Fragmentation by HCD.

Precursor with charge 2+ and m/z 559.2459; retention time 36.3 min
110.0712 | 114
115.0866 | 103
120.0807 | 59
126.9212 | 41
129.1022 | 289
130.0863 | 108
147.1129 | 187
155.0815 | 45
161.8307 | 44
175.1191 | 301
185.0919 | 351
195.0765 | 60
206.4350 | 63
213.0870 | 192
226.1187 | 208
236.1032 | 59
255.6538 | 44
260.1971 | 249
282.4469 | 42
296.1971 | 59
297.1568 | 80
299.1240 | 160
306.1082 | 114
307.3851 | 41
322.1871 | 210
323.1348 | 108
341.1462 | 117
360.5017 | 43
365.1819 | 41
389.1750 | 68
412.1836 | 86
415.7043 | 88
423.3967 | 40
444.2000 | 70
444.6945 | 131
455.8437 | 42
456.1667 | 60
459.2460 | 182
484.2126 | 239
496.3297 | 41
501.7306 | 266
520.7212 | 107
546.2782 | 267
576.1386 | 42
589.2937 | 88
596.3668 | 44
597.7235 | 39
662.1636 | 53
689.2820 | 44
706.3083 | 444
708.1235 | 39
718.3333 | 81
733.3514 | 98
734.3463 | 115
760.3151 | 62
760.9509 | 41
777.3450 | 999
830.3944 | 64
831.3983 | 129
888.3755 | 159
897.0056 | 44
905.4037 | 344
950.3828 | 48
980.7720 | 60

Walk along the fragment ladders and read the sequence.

The uncharged mass of the precursor at m/z 559.2459 (2+) is 1116.477 Da.

y series, C-terminal end first, starting from the mass of water plus a proton (19.018):
y1 175.1191: +156.1013 = R
y2 322.1871: +147.0680 = F
y3 459.2460: +137.0589 = H
y4 546.2782: +87.0322 = S
y5 706.3083: +160.0301 = C(+57.02)
y6 777.3450: +71.0367 = A
y7 905.4037: +128.0587 = Q
From the end of the y ladder to the whole peptide (MH+): 212.08 = maybe D + P; order not shown

Beginning at a proton (1.007), read the b ions from the N-terminus:
b2 213.0870: +212.0797 = maybe D + P; order not shown
b3 341.1462: +128.0592 = Q
b4 412.1836: +71.0374 = A

So far the sequence reads [212.0797]QAC[+57.0215]SHFR, with masses in place of the unread parts.

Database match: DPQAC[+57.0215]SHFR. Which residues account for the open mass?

212.0797 = DP (calculated 212.080)
The peptide's calculated mass is 1116.477 Da.

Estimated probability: 99%
What each peak is: y1 175.1191; y2 322.1871; y3 459.2460; y4 546.2782; y5 706.3083; y6 777.3450; y6^2 389.1750; y7 905.4037; y8^2 501.7306; b2 213.0870; b3 341.1462; b4 412.1836; y5-17 689.2820; y6-17 760.3151; y7-17 888.3755; y7-18^2 444.2000; y7-17^2 444.6945; b2-18 195.0765; b3-18 323.1348; a2 185.0919; internal-PQ 226.1187; internal-PQA 297.1568; internal-AC[+57.0215]SH 456.1667; immonium H 110.0712; immonium F 120.0807